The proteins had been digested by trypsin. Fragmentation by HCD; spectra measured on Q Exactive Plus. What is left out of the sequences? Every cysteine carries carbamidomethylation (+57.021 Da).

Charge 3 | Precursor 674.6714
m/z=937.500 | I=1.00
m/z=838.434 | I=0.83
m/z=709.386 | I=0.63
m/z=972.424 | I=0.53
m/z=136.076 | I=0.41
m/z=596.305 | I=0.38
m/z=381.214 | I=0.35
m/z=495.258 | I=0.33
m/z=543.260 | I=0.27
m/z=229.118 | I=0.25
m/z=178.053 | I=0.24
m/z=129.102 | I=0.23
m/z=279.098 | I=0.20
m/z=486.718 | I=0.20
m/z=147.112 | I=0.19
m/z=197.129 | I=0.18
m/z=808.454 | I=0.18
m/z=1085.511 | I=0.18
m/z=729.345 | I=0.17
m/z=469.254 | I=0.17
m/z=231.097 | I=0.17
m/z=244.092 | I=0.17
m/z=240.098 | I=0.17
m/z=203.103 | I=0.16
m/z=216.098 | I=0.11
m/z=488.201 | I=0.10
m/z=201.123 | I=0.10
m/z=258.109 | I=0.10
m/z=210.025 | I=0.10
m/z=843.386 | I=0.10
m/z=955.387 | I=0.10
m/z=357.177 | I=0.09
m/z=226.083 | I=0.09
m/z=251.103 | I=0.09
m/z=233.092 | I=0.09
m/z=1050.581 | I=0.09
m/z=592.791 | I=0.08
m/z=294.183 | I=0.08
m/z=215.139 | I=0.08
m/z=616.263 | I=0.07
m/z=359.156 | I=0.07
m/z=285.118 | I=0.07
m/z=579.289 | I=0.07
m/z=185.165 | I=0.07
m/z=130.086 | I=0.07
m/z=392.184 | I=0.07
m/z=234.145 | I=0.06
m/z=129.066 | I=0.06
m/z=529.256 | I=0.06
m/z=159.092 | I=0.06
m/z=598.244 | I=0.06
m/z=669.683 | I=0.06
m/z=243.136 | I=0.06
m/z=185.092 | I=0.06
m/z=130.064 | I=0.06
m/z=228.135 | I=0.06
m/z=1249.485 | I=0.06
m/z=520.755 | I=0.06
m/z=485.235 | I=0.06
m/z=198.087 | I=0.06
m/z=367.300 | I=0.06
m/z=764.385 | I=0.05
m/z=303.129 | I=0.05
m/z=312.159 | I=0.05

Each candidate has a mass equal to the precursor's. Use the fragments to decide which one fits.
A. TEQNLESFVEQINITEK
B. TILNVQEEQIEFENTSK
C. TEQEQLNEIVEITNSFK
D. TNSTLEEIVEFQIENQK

The answer is TEQEQLNEIVEITNSFK, option C. Per candidate, the matched b and y ions number 3 for A, 3 for B, 18 for C and 3 for D.

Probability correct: 99%
Assignments:
| m/z | ion |
|---|---|
| 129.102 | y1-H2O |
| 130.086 | y1-NH3 |
| 147.112 | y1 |
| 197.129 | internal IT-H2O |
| 198.087 | internal TN-H2O |
| 201.123 | internal VE-CO |
| 203.103 | a2 |
| 215.139 | internal IT |
| 216.098 | internal TN |
| 226.083 | internal NE-H2O |
| 228.135 | internal LN |
| 229.118 | internal VE |
| 231.097 | b2 |
| 240.098 | internal EQ-H2O |
| 243.136 | internal EI |
| 244.092 | internal NE |
| 258.109 | internal EQ |
| 285.118 | internal TNS-H2O |
| 294.183 | y2 |
| 303.129 | internal TNS |
| 357.177 | internal LNE |
| 359.156 | b3 |
| 381.214 | y3 |
| 469.254 | y8++ |
| 485.235 | internal EQLN |
| 488.201 | b4 |
| 495.258 | y4 |
| 596.305 | y5 |
| 598.244 | b5-H2O |
| 616.263 | b5 |
| 709.386 | y6 |
| 729.345 | b6 |
| 838.434 | y7 |
| 843.386 | b7 |
| 937.500 | y8 |
| 972.424 | b8 |
| 1050.581 | y9 |
| 1085.511 | b9 |